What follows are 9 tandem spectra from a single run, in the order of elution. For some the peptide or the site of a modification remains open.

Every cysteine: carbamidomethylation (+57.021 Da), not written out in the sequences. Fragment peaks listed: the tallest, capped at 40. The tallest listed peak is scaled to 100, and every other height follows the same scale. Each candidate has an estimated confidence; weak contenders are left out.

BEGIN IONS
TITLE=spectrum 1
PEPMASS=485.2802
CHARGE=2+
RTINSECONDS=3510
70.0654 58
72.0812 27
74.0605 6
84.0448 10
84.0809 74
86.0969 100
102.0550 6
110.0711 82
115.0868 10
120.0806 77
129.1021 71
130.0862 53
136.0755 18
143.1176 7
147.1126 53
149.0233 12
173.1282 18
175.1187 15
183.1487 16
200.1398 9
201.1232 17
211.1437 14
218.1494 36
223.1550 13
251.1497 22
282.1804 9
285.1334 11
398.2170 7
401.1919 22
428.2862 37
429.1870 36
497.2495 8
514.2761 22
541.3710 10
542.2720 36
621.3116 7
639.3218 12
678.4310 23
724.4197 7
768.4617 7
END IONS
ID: SGFHLPIAK, firm, 99%
Theoretical neutral mass: 968.5444 Da | Mass error: +1.5 ppm | Neutral mass: 968.546 Da
Fragment ions: 147.1126 y1, 218.1494 y2, 428.2862 y4, 541.3710 y5, 678.4310 y6, 429.1870 b4, 542.2720 b5, 639.3218 b6, 129.1021 y1-H2O, 130.0862 y1-NH3, 200.1398 y2-H2O, 201.1232 y2-NH3, 621.3116 b6-H2O, 401.1919 a4, 514.2761 a5, 183.1487 LP-CO internal, 211.1437 LP internal, 223.1550 HL-CO internal, 251.1497 HL internal, 282.1804 PIA internal, 285.1334 FH internal, 398.2170 FHL internal, 70.0654 P immonium, 84.0809 K-NH3 immonium, 86.0969 L/I immonium, 110.0711 H immonium, 120.0806 F immonium

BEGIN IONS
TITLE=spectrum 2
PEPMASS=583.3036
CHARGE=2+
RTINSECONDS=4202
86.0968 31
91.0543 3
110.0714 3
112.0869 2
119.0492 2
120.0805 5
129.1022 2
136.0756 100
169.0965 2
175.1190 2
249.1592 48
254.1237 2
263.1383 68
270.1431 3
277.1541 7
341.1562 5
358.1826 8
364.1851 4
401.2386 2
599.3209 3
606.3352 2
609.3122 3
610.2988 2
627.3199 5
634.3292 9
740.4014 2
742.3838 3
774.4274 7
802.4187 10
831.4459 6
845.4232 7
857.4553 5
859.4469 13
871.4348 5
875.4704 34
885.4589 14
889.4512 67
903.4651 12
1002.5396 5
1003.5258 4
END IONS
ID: YLSNRPATPF, firm, 99%
Theoretical neutral mass: 1164.5928 Da | Mass error: -0.1 ppm | Neutral mass: 1164.593 Da
Fragment ions: 263.1383 y2, 889.4512 y8, 1002.5396 y9, 277.1541 b2, 364.1851 b3, 634.3292 b5, 802.4187 b7, 903.4651 b8, 871.4348 y8-H2O, 885.4589 b8-H2O, 249.1592 a2, 606.3352 a5, 774.4274 a7, 875.4704 a8, 169.0965 PA internal, 270.1431 PAT internal, 358.1826 SNR internal, 86.0968 L/I immonium, 112.0869 R-NH3 immonium, 120.0805 F immonium, 136.0756 Y immonium

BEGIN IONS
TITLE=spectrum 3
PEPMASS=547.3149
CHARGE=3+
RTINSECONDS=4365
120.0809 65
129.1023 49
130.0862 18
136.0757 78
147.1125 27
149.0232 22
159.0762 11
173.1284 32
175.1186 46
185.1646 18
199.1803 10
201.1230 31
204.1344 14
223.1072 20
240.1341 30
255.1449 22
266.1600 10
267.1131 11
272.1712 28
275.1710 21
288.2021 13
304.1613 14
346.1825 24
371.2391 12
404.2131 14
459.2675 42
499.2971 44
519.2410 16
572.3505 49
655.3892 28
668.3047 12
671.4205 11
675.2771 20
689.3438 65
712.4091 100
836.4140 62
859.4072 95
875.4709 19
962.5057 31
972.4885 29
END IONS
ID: KHTVLVSYGGVNIPR, firm, 99%
Theoretical neutral mass: 1638.9206 Da | Mass error: +1.4 ppm | Neutral mass: 1638.923 Da
Fragment ions: 175.1186 y1, 272.1712 y2, 499.2971 y4, 655.3892 y6, 712.4091 y7, 875.4709 y8, 962.5057 y9, 266.1600 b2, 255.1449 y2-NH3, 136.0757 Y immonium

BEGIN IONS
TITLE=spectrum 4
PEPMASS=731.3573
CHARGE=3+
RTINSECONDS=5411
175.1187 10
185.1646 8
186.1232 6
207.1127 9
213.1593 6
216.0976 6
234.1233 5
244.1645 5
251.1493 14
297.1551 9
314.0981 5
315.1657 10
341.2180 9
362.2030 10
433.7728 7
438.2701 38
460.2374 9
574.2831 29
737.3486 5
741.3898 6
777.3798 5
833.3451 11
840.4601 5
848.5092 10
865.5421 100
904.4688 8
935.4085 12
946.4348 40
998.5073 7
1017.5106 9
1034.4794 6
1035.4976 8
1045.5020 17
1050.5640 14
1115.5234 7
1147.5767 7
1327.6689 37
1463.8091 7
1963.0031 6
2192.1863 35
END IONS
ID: LHEDLSHNVLVTMEPDSGAK, good, 90%
Theoretical neutral mass: 2191.0579 Da | Mass error: -3.6 ppm | Protein's organism: Schistosoma mansoni | Neutral mass: 2191.050 Da
Fragment ions: 362.2030 y4, 574.2831 y6, 935.4085 y9, 1034.4794 y10, 251.1493 b2, 946.4348 b8, 1045.5020 b9, 1017.5106 a9, 216.0976 SGA internal

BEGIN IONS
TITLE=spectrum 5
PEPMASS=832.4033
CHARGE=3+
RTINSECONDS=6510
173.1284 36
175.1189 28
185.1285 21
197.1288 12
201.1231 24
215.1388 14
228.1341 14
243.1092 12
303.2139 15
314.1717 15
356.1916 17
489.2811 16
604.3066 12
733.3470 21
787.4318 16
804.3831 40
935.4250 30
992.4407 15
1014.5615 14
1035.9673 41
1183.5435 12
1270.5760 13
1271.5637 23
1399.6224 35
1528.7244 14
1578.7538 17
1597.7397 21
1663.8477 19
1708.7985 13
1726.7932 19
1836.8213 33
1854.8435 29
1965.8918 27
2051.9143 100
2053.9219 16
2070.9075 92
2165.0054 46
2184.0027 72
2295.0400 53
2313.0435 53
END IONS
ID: INQLEEQLKESTFMAEDADRK, firm, 99%
Theoretical neutral mass: 2494.2010 Da | Mass error: -5.2 ppm | Neutral mass: 2494.188 Da
Fragment ions: 303.2139 y2, 489.2811 y4, 604.3066 y5, 733.3470 y6, 804.3831 y7, 935.4250 y8, 1183.5435 y10, 1270.5760 y11, 1399.6224 y12, 228.1341 b2, 356.1916 b3

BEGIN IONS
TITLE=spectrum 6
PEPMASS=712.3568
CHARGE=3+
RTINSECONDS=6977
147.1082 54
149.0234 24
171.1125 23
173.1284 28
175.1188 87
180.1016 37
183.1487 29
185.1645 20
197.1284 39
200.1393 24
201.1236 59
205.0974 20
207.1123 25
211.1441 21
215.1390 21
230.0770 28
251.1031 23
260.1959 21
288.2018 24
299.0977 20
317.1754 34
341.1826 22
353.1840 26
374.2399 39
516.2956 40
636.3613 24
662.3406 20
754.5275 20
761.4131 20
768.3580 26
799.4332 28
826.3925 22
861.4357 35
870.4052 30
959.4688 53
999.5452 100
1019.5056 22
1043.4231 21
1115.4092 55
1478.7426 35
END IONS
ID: AAFGFVPSVGVHYM[Oxidation]IHQMK, speculative, 35%; or AAFGFVPSVGVHYMIHQM[Oxidation]K, speculative, 15%
The site of the modification is ambiguous.
Neutral mass: 2134.049 Da
Fragment ions for the leading candidate: none

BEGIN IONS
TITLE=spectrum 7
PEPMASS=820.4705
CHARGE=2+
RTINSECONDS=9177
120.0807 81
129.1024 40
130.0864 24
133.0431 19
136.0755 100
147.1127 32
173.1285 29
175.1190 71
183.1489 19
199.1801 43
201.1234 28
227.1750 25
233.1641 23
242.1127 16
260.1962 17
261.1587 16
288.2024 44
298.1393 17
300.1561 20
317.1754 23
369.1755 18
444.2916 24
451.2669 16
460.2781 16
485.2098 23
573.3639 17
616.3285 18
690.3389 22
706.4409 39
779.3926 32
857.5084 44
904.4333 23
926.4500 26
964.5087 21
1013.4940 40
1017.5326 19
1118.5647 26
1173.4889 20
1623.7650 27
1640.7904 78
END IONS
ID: LINQSNIGQVLAELK, good, 90%
Theoretical neutral mass: 1638.9305 Da | Mass error: -2.5 ppm | Protein's organism: Schistosoma mansoni | Neutral mass: 1638.926 Da
Fragment ions: 147.1127 y1, 260.1962 y2, 460.2781 y4, 573.3639 y5, 857.5084 y8, 227.1750 b2, 129.1024 y1-H2O, 130.0864 y1-NH3, 451.2669 b4-H2O, 199.1801 a2

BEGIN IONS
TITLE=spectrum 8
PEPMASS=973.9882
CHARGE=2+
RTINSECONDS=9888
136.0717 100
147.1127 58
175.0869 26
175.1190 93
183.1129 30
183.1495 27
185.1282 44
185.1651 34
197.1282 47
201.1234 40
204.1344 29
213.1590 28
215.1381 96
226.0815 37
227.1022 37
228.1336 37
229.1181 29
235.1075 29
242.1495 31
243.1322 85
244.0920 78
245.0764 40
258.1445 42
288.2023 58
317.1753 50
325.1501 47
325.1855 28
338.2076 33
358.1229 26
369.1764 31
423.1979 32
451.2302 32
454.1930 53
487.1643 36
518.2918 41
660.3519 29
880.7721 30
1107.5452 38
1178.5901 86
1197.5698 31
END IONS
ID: EILAYLDGYSNEYLVGK, tentative, 50%; or LDMADDVDARLVKAVCR, speculative, 10%
More than one sequence is compatible with the scan.
Neutral mass: 1945.962 Da
Fragment ions for the leading candidate: 147.1127 y1, 204.1344 y2, 243.1322 b2, 338.2076 b3-H2O, 1107.5452 b10-H2O, 215.1381 a2

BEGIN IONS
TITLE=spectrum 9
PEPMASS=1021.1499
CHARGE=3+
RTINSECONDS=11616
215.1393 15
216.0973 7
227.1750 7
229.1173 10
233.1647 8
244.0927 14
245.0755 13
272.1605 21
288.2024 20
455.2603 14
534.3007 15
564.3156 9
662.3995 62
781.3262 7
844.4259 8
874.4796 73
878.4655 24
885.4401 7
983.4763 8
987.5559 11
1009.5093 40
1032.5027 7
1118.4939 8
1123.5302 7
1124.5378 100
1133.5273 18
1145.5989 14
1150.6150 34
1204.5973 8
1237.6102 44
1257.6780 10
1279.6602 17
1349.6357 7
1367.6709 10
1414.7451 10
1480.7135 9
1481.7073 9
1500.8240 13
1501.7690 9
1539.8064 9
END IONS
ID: LKDAQNTCAMLSTFNEIDMSNLFELR, good, 90%
Theoretical neutral mass: 3060.4355 Da | Mass error: -2.5 ppm | Protein's organism: Schistosoma mansoni | Neutral mass: 3060.428 Da
Fragment ions: 288.2024 y2, 564.3156 y4, 878.4655 y7, 1009.5093 y8, 1124.5378 y9, 1237.6102 y10, 1480.7135 y12, 1133.5273 b10, 1349.6357 y11-NH3, 1481.7073 y12 isotope

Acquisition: Sample source (organism): Schistosoma mansoni. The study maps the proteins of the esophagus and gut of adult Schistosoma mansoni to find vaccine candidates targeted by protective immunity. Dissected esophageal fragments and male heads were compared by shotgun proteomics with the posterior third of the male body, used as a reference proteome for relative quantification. Sample details: material: male posterior third (back end); time: adult, 45 days after mouse infection; sex: male. The protein sample was treated with trypsin for digestion.